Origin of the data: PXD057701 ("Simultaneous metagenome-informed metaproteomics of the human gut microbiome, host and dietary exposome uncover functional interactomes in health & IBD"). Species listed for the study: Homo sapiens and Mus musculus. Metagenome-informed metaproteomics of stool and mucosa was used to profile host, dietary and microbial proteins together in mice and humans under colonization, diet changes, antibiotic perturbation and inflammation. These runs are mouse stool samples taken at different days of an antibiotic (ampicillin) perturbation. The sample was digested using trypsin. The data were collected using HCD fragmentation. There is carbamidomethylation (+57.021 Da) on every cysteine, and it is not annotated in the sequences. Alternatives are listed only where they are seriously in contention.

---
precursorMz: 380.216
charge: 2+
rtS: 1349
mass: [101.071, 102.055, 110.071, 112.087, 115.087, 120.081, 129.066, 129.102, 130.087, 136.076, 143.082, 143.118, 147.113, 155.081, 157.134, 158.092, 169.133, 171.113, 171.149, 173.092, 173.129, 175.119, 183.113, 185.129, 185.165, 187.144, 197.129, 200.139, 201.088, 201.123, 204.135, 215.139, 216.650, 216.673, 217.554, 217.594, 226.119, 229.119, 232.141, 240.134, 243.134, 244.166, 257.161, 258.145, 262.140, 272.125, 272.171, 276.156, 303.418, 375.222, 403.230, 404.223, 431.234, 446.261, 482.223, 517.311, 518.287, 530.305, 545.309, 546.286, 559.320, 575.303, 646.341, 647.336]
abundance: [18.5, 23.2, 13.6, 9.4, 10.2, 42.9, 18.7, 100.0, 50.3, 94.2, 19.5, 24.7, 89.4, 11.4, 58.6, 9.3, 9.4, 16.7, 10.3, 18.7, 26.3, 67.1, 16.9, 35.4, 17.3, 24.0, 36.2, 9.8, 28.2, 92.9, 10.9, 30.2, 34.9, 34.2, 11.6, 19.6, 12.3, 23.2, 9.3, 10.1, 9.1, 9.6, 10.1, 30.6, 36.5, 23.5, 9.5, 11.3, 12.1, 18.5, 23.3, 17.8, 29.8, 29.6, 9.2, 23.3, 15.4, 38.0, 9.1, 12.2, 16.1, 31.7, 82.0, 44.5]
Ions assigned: 147.113 is y1, 276.156 is y2, 375.222 is y3, 446.261 is y4, 575.303 is y5, 646.341 is y6, 185.129 is b2, 129.102 is y1-H2O, 130.087 is y1-NH3, 258.145 is y2-H2O, 157.134 is a2, 272.125 is internal-AQ(deam)A, 102.055 is Imm-E
Putative peptide: IAQ(deam)AVEK, 95%
Modified residues: deamidation on Q3
Bonds covered: 6 of 6